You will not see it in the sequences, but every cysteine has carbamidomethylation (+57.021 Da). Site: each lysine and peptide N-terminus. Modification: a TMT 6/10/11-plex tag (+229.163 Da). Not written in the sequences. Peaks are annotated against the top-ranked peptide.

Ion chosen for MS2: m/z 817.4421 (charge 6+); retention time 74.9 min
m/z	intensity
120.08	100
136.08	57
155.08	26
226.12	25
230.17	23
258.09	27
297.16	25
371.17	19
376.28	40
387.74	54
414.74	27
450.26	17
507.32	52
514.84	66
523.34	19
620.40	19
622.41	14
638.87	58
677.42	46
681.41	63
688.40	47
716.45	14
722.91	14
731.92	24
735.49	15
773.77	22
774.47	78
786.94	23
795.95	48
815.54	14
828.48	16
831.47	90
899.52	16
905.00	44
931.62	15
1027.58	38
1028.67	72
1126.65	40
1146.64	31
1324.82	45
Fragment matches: 120.08 [imm(F)] | 831.47 [b12^2+] | 774.47 [y5] | 638.87 [b8^2+] | 136.08 [imm(Y)] | 387.74 [y5^2+] | 507.32 [y2] | 795.95 [b11^2+] | 688.40 [b9^2+] | 677.42 [y4] | 905.00 [b13^2+] | 376.28 [y1] | 258.09 [int PC] | 155.08 [int PG] | 731.92 [b10^2+] | 786.94 [b11-H2O^2+] | 230.17 [whole tag] | 620.40 [y3] | 371.17 [int PCI] | 815.54 [b3] | 722.91 [b10-H2O^2+]
Proposed sequence: EKVPGSYGVSQAFPCILGLDLAPHHIYGLPASEYPGLMK [fairly confident]
Modifications: only the fixed ones; Molecular formula: C218[13C]12H355N50[15N]3O60S2; Calculated monoisotopic mass: 4898.6112 Da; Precursor mass error: -0.5 ppm; Explained intensity: 61%; Bonds covered: 12 of 38; Protein: Peroxisomal sarcosine oxidase (Pipox, Q9D826); Residues: 231-269; Species: Mus musculus; Observed mass: 4898.609 Da; Order taken from the database: E1-V3, P4-G8, P14-Y34
Likely co-fragmented peptide: APPSVFAQVPQAPPVLVFK (3+), giving 523.34 [y2] | 622.41 [y3] | 681.41 [b5] | 735.49 [y4] | 828.48 [b6] | 899.52 [b7] | 931.62 [y6] | 1027.58 [b8] | 1028.67 [y7] | 1126.65 [b9] | 1324.82 [y10]

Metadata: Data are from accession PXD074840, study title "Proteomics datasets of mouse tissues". Source organism: Mus musculus. Sample details: strain: C57BL/6N; sex: male and female mixed in TMT set. The protease used was trypsin. Acquisition: HCD on Orbitrap Exploris 240.